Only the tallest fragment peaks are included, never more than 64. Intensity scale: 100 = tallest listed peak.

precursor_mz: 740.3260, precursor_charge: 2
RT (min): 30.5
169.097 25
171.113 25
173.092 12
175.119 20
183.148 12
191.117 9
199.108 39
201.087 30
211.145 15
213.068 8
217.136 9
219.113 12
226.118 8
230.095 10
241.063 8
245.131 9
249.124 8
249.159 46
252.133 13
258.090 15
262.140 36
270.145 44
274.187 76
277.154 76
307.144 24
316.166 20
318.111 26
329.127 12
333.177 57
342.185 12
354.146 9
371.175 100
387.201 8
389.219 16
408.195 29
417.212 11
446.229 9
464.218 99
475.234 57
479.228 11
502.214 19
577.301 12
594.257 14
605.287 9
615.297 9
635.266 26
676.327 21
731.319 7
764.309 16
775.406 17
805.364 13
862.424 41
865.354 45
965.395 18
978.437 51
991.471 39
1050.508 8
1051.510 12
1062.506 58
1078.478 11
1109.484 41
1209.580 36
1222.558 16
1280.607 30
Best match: C[+57.0215]PLMLTEC[+57.0215]PAC[+57.0215]K - 99%
Molecular formula: C60H102N16O19S4; Monoisotopic mass: 1478.6390 Da; From protein: TNF receptor-associated factor 2 (TRAF2, Q12933); Residues: 129-140; Precursor neutral mass: 1478.637 Da; Residues whose order the peaks leave open: C1-P2, P9-A10, C11-K12
Peak labels: 230.095 (a2); 258.090 (b2); 307.144 (y2); 329.127 (int C[+57.0215]PA); 342.185 (int PLM); 371.175 (b3); 475.234 (y4); 502.214 (b4); 615.297 (b5); 635.266 (y5); 731.319 (prec-H2O++); 764.309 (y6); 865.354 (y7); 978.437 (y8); 1109.484 (y9); 1222.558 (y10)

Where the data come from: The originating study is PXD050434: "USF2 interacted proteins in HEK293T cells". The specimen is from Homo sapiens. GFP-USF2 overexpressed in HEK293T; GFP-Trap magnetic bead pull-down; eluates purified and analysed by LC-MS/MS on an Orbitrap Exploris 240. Cleavage enzyme: trypsin. MS2 spectra: HCD, acquired on Orbitrap Exploris 240.